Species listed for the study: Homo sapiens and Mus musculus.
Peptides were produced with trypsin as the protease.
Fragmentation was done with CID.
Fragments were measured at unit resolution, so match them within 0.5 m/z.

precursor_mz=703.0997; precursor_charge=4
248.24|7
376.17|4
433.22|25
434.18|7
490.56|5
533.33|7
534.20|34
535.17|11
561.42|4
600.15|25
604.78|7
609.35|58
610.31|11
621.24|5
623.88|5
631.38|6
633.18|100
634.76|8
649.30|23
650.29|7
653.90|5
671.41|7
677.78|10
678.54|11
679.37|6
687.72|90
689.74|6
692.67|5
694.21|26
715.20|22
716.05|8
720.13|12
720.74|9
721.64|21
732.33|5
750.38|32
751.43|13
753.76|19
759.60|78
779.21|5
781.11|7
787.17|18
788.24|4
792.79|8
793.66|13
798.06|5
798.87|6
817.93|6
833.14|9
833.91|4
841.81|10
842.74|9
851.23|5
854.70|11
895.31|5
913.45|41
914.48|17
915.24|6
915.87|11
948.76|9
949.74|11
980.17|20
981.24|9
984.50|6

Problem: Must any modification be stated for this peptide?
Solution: Yes, the peptide carries a TMT 6/10/11-plex tag on K2, carbamidomethylation on C4 and a TMT 6/10/11-plex tag on K22.

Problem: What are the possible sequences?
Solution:
- TK[TMT6plex]SC[Carbamidomethyl]SGVMEFSTSGHAYTDTGK[TMT6plex] (0.90)

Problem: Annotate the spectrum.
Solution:
376.17: y1
433.22: y2
434.18: y2 13C
534.20: y3 or y13^3
609.35: b15^3
631.38: y4-H2O
633.18: b16^3 or y10^2
649.30: y4
650.29: y4 13C
687.72: b17^3
732.33: y5-H2O
750.38: y5
751.43: y5 13C
759.60: b19^3
913.45: y6
914.48: y6 13C
984.50: y7

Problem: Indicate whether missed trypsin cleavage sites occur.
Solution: Total missed: 1 (after K2).

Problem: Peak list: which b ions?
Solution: b15, b17 and b19.

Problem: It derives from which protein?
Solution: Isoform 2 of Non-selective voltage-gated ion channel VDAC3 (VDAC3, Q9Y277-2, Homo sapiens), residues 33 to 54 (not unique: other genes encoding it, 1).

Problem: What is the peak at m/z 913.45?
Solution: m/z 913.45 = y6; the last 6 residues (YTDTGK), charge 1+.